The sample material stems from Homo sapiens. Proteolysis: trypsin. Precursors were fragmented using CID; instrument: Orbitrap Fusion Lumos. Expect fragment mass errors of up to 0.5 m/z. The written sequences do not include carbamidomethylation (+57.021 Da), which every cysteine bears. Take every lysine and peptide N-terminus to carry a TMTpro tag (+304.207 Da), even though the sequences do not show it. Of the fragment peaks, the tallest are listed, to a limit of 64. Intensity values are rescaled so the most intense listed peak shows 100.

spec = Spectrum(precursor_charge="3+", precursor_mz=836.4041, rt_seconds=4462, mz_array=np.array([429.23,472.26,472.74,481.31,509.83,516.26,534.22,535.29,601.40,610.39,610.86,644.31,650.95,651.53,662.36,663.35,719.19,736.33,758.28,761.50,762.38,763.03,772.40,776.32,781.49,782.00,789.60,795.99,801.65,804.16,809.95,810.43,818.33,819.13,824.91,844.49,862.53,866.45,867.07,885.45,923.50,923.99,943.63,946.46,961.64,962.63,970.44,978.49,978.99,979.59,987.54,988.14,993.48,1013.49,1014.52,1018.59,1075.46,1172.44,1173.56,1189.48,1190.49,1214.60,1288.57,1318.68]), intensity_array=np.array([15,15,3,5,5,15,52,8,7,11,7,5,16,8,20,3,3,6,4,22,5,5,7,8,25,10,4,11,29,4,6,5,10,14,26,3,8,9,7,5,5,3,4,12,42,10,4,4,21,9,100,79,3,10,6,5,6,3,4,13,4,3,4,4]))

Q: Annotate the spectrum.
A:
mz,ion
987.54,b16 2+
534.22,y5
961.64,b6
781.49,b12 2+
761.50,b4
662.36,b3 or y6
650.95,b10-H2O 2+
516.26,y5-H2O
1189.48,y11
946.46,y9
610.39,b9 2+
962.63,b6 iso1
866.45,b14 2+
776.32,y7
862.53,b5
772.40,b12-H2O 2+
809.95,b13 2+
1075.46,y10
1018.59,b7
762.38,b4 iso1
943.63,b6-H2O
1190.49,y11 iso1
758.28,y7-H2O
1318.68,b10
1288.57,y12
844.49,b5-H2O

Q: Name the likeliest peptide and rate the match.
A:
1. EEVVTVGNSVNEGLNQPTDDS: 99%

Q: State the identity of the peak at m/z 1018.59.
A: m/z 1018.59, ion b7, the first 7 residues (EEVVTVG), charge 1+.

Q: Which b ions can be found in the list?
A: b4, b5, b6, b7, b9, b10, b12, b13, b14 and b16.